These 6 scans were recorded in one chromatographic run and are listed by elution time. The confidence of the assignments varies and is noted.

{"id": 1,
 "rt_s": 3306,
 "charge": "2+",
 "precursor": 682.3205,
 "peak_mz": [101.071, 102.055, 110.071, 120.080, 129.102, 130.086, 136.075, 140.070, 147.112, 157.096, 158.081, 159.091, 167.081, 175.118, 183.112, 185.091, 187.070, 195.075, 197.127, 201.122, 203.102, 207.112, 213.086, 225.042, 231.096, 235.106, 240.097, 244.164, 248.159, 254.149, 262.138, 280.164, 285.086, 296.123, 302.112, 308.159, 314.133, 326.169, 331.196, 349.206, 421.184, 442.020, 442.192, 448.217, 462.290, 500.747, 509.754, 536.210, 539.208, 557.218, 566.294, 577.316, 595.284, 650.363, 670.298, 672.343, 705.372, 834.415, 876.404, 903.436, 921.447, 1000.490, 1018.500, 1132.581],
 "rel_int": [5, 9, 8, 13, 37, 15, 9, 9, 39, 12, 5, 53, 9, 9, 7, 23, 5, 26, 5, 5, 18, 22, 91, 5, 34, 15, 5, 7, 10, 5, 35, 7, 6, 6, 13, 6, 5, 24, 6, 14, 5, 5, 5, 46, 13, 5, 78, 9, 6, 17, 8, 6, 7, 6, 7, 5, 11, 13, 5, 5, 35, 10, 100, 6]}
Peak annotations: 175.118 y1 +R; 876.404 y8
Proposed sequence: TADSISDGDLVDR (tentative)
Probable second peptide in the scan: ETLPSEQDLTTK (2+, m/z 681.34): 147.112 y1; 231.096 b2; 248.159 y2; 349.206 y3; 462.290 y4; 577.316 y5; 834.415 y7; 921.447 y8; 1018.500 y9

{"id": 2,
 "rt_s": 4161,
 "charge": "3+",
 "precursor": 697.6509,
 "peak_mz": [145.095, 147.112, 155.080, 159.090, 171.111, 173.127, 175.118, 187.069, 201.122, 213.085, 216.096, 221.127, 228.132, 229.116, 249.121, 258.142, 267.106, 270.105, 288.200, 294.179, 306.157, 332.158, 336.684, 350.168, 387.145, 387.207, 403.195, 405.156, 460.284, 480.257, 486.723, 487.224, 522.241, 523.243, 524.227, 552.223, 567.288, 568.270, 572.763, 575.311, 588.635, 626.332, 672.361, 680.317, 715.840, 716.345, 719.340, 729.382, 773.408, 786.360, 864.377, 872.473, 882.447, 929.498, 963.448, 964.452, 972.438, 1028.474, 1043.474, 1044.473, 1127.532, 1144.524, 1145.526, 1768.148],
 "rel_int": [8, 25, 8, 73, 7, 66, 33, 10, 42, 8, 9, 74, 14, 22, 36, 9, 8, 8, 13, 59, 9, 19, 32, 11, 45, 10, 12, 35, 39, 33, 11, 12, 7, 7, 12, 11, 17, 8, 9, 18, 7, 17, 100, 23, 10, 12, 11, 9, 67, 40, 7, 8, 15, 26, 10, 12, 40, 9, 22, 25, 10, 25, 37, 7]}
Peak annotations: 175.118 y1 +R; 288.200 y2 +I; 460.284 y4 +TA; 575.311 y5 +D; 672.361 y6 +P; 336.684 y6²⁺; 773.408 y7 +T; 387.207 y7²⁺; 872.473 y8 +V; 929.498 y9 +G; 201.122 b2 +SI; 173.127 a2; 258.142 internal GVT
Proposed sequence: SIEGTADDDEEGVTPDTAIR (fairly confident)
Mass error: +1.0 ppm; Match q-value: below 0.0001
Probable second peptide in the scan: TFTAWC[Carbamidomethyl]NSHLR (2+, m/z 696.83): 249.121 b2; 350.168 b3; 626.332 y5; 786.360 y6; 972.438 y7; 1043.474 y8; 1144.524 y9

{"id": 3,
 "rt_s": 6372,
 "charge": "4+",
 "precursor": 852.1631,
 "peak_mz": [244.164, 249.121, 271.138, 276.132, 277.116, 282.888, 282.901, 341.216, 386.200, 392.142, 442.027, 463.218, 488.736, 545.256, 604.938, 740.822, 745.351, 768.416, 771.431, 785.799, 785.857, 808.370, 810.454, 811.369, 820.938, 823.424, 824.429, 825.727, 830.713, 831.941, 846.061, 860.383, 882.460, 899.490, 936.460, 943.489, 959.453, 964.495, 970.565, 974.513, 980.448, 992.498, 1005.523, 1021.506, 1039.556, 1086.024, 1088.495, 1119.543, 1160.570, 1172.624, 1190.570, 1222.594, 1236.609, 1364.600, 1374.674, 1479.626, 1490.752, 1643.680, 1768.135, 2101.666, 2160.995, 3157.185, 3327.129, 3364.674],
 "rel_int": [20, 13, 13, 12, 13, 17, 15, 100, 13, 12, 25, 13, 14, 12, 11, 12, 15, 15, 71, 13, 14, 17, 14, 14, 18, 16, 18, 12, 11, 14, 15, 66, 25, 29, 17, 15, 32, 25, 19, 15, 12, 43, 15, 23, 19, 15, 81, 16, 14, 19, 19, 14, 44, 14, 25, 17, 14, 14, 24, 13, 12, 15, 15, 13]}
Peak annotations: 244.164 y2 +PK; 341.216 y3 +P; 1236.609 y12; 831.941 y16²⁺; 882.460 y17²⁺ +T; 1021.506 y19²⁺ +DY; 1086.024 y20²⁺ +E; 745.351 b7; 860.383 b8 +D; 959.453 b9 +V; 1088.495 b10 +E; 1364.600 b12 +FE; 1479.626 b13 +D; 823.424 y16-NH3²⁺; 392.142 internal FED
Proposed sequence: SGFERPADVEFEDYTQGIKPATSDSSLHPPK (fairly confident)
Mass error: +2.1 ppm; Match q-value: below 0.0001

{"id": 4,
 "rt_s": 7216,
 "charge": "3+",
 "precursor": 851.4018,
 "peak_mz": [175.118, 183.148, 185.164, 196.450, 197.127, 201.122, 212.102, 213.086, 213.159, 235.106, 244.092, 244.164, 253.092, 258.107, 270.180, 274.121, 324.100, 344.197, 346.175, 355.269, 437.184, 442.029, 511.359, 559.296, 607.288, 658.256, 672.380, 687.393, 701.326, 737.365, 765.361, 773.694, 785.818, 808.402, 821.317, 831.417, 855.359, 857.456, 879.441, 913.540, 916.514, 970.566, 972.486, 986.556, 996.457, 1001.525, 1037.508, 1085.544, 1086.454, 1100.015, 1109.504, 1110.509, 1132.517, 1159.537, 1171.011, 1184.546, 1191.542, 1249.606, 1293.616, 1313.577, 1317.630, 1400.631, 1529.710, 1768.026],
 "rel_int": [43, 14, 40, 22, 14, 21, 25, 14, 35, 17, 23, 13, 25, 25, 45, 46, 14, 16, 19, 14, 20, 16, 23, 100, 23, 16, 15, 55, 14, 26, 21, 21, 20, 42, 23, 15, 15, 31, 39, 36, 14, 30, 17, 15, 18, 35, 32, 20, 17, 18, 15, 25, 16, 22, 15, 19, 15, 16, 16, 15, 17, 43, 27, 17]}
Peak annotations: 175.118 y1 +R; 559.296 y4 +PWT; 672.380 y5 +L; 857.456 y7 +GQ; 972.486 y8 +D; 1132.517 y9 +C[Carbamidomethyl]; 1400.631 y12 +PNG; 511.359 b5; 1249.606 b11
Proposed sequence: KIVGIGYNC[Carbamidomethyl]M[Oxidation]PNGC[Carbamidomethyl]DGQLPWTR (fairly confident)
Mass error: +2.6 ppm; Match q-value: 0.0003

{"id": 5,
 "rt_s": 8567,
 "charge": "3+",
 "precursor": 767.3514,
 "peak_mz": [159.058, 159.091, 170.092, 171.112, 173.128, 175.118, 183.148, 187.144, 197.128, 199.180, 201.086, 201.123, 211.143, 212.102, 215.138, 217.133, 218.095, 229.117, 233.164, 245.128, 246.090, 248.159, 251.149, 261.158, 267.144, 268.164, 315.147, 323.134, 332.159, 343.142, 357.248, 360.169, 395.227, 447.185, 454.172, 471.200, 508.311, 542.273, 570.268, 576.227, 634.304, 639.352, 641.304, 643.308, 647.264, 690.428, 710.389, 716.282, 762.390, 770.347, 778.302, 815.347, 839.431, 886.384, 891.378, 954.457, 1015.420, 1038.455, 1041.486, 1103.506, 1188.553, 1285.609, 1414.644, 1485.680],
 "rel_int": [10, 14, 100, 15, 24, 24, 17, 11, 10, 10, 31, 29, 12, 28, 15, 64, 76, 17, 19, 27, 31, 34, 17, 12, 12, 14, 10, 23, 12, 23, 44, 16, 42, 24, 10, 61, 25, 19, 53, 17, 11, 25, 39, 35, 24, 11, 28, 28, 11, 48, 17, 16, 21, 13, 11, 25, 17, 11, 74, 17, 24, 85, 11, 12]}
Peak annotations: 248.159 y2 +TK; 395.227 y3 +F; 508.311 y4 +L; 639.352 y5 +M; 710.389 y6 +A; 839.431 y7 +E; 954.457 y8 +D; 1041.486 y9 +S; 1188.553 y10 +F; 1285.609 y11 +P; 643.308 y11²⁺; 1414.644 y12 +E; 1485.680 y13 +A; 246.090 b2 +NM; 343.142 b3 +P; 716.282 b7; 815.347 b8 +V; 886.384 b9 +A; 1015.420 b10 +E; 634.304 y11-H2O²⁺; 218.095 a2; 315.147 a3; 212.102 internal PGG; 332.159 internal PFS; 447.185 internal PFSD; 471.200 internal PGGMQ; 570.268 internal PGGMQV; 576.227 internal PFSDE; 647.264 internal PFSDEA
Proposed sequence: NMPGGMQVAEPFSDEAMLFTK (confident)
Mass error: +0.0 ppm; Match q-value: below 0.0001

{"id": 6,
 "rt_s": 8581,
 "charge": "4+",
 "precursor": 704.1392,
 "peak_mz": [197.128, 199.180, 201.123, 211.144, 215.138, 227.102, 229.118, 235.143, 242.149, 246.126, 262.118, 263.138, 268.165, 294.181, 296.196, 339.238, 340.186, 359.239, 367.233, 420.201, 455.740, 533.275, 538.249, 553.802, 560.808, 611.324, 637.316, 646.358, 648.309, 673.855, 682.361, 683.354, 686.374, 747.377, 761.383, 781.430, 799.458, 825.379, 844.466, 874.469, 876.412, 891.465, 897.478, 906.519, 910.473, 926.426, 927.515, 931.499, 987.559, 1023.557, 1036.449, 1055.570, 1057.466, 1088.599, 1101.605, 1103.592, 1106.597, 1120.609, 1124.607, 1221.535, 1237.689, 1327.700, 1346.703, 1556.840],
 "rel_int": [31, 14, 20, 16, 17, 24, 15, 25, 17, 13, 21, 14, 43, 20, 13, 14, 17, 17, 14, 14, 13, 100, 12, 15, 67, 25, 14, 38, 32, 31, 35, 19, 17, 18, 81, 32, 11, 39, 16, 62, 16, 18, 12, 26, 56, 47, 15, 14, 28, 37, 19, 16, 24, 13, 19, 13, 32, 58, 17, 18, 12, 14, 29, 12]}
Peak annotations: 359.239 y3 +LAR; 611.324 y5 +HD; 682.361 y6 +A; 781.430 y7 +V; 910.473 y8 +E; 455.740 y8²⁺; 1023.557 y9 +L; 1120.609 y10 +P; 560.808 y10²⁺; 1346.703 y12 +PE; 673.855 y12²⁺; 1556.840 y14 +PL; 1103.592 y21²⁺; 268.165 b3 +APV; 367.233 b4 +V; 339.238 a4; 242.149 internal GIA; 296.196 internal PVV; 340.186 internal LPE
Proposed sequence: APVVGIAVLDGHGAPLPEPLEVAHDLAR (fairly confident)
Mass error: +1.5 ppm; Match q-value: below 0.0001
Probable second peptide in the scan: LKLESDLQQMTGMVEDFK (3+, m/z 704.68): 294.181 y2; 538.249 y4; 637.316 y5; 686.374 b6; 799.458 b7; 825.379 y7; 926.426 y8; 927.515 b8; 1055.570 b9; 1057.466 y9

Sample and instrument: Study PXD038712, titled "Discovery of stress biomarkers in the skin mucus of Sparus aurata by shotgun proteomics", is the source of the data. This one is from Sparus aurata. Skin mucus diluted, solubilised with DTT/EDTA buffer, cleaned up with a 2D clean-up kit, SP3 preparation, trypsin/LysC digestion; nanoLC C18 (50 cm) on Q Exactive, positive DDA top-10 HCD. The sample: material: skin mucus; treatment: repeated net-handling. Proteolytic enzyme: trypsin. Note that the instrument was Q Exactive.